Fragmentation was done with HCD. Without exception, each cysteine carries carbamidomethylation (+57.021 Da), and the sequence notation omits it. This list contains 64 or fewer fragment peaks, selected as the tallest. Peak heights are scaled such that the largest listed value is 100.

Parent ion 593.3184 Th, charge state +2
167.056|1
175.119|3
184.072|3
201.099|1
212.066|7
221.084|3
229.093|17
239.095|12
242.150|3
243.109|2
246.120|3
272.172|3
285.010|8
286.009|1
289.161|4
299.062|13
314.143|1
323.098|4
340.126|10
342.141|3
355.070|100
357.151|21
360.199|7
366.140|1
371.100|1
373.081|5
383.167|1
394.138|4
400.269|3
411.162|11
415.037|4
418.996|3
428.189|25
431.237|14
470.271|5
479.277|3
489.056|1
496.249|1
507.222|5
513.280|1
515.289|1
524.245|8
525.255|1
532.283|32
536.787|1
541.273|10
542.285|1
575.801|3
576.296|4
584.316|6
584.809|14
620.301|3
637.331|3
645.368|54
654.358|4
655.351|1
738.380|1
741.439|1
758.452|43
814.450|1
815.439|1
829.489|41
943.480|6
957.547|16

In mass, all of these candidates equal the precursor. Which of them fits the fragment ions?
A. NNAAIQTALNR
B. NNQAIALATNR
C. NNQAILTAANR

Result: C, NNQAILTAANR. Matches (b and y ions) = 5 for A, 11 for B and 15 for C.

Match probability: 99%
Marked peaks: 175.119 (y1), 201.099 (a2), 212.066 (b2-NH3), 229.093 (b2), 243.109 (internal-NQ), 289.161 (y2), 314.143 (internal-NQA), 340.126 (b3-NH3), 357.151 (b3), 360.199 (y3), 411.162 (b4-NH3), 428.189 (b4), 431.237 (y4), 470.271 (y9-H2O++), 479.277 (y9++), 513.280 (a5), 524.245 (b5-NH3), 532.283 (y5), 541.273 (b5), 584.316 (precursor-H2O++), 584.809 (precursor-NH3++), 637.331 (b6-NH3), 645.368 (y6), 654.358 (b6), 738.380 (b7-NH3), 758.452 (y7), 829.489 (y8), 957.547 (y9)